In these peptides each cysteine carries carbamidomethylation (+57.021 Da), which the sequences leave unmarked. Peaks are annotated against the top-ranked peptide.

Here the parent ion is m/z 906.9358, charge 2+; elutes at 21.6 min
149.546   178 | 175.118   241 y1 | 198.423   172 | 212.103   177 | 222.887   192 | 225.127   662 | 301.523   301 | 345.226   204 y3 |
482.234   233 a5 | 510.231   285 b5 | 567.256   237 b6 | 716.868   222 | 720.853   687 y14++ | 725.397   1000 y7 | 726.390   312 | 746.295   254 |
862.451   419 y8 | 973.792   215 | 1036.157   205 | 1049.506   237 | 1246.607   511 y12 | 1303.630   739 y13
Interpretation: TAAEHGPTGEHPGPEGIR (fairly confident)
Modifications: none | Monoisotopic mass: 1811.8551 Da | Intensity explained: 59% | Cleavages seen: 7 of 17 | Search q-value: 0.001 | Order taken from the database: T1-E4, P7-E10, P12-E15, G16-I17

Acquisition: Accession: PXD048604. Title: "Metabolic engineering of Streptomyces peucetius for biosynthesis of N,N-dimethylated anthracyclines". Origin (species): Streptomyces peucetius subsp. caesius. Protease for the digest: trypsin. MS/MS on Q Exactive HF, fragmentation by HCD.